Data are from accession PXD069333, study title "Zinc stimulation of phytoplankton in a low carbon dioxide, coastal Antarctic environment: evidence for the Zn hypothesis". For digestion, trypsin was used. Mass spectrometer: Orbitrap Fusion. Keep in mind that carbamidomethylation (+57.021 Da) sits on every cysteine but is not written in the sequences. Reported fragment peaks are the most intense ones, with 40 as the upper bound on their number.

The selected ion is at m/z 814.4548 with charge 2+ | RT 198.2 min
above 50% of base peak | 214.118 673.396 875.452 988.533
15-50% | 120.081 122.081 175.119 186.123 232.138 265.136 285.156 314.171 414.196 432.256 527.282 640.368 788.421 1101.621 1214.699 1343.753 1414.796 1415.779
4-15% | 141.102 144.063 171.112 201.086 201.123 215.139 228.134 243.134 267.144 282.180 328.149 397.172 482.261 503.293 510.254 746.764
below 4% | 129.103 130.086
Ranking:
1. NVAELLISDGLATVGR	almost certain, 99%
Elemental formula: C70H122N20O24
Error: +0.6 ppm
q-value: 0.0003
Observed mass: 1626.895 Da
Order not fixed by the main ion series: N1-V2, G10-L11, T13-V14
Fragment ions:
- y1 +R, 175.119
- y2 +G, 232.138
- y4 +TV, 432.256
- y5 +A, 503.293
- y7 +GL, 673.396
- y8 +D, 788.421
- y9 +S, 875.452
- y10 +I, 988.533
- y11 +L, 1101.621
- y12 +L, 1214.699
- y13 +E, 1343.753
- y14 +A, 1414.796
- b2 +NV, 214.118
- b3 +A, 285.156
- b4 +E, 414.196
- b5 +L, 527.282
- b6 +L, 640.368
- b3-H2O, 267.144
- b4-NH3, 397.172
- b5-NH3, 510.254
- a2, 186.123
- int VA, 171.112
- int AE, 201.086
- int IS, 201.123
- int EL-CO, 215.139
- int EL, 243.134
- int AEL, 314.171